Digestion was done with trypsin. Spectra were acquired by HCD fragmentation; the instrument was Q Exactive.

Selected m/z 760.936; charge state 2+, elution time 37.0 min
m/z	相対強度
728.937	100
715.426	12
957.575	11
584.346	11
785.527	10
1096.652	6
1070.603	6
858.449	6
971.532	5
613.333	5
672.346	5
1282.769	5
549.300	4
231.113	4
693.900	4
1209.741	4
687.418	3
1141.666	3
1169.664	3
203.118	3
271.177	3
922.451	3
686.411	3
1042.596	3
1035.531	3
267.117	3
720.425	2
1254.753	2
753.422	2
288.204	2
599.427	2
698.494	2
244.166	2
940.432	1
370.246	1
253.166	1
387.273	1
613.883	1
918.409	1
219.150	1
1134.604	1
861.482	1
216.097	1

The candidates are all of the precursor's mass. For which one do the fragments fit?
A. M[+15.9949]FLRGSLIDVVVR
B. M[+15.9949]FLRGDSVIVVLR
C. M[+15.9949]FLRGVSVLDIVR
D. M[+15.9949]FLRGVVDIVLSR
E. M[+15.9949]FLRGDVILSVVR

Candidate B.

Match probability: 99%
Fragment matches: 231.113 [b2-CH4SO] | 267.117 [a2] | 271.177 [y2-NH3] | 288.204 [y2] | 370.246 [y3-NH3] | 387.273 [y3] | 599.427 [y5] | 613.883 [y11 2+] | 672.346 [b6-CH4SO] | 687.418 [y12 2+] | 698.494 [y6] | 728.937 [p-CH4SO 2+] | 785.527 [y7] | 858.449 [b8-CH4SO] | 922.451 [b8] | 957.575 [y9] | 971.532 [b9-CH4SO] | 1035.531 [b9] | 1070.603 [b10-CH4SO] | 1096.652 [y10-NH3] | 1134.604 [b10] | 1169.664 [b11-CH4SO] | 1209.741 [y11-NH3]